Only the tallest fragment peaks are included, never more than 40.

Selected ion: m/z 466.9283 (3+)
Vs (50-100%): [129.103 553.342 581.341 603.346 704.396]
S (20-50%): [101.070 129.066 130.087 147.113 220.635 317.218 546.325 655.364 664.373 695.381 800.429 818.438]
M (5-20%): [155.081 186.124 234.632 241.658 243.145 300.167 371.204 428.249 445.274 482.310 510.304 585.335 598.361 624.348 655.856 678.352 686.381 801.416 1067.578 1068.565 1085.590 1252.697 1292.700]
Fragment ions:
  147.113 y1
  317.218 y3
  445.274 y4
  546.325 y5
  603.346 y6
  704.396 y7
  818.438 y8
  1085.590 y11
  664.373 y14^2
  129.066 b2
  371.204 b5
  234.632 b6^2
  581.341 b7
  695.381 b8
  129.103 y1-18
  130.087 y1-17
  428.249 y4-17
  585.335 y6-18
  686.381 y7-18
  800.429 y8-18
  801.416 y8-17
  1067.578 y11-18
  1068.565 y11-17
  1252.697 y13-18
  655.364 y14-18^2
  655.856 y14-17^2
  678.352 b8-17
  101.070 a2
  553.342 a7
  155.081 int. GP
  186.124 int. GK
  243.145 int. GGK
  300.167 int. GGKG
Best match: AGGKGPLNTGTQGIK
Reliability: confident
Formula: C59H103N19O20
Calculated monoisotopic mass: 1397.7627 Da
Mass error: +0.3 ppm
Share of listed intensity explained: 90%
Species: Sordaria macrospora
Observed mass: 1397.763 Da
Order not fixed by the main ion series: G3-K4, G13-I14

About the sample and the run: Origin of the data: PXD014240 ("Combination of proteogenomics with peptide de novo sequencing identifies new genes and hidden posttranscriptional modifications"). Source organism: Sordaria macrospora. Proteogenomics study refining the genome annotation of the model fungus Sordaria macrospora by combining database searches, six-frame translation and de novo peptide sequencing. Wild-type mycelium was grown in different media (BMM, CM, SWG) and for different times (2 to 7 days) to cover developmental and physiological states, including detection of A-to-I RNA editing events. Recorded for this sample: strain: R19027 (wild type); genotype: wild type; genome: PRJNA391581; material: mycelium; time: 7 days; medium: BMM liquid medium; method: trypsin digestion, pH 8. The protease here was trypsin.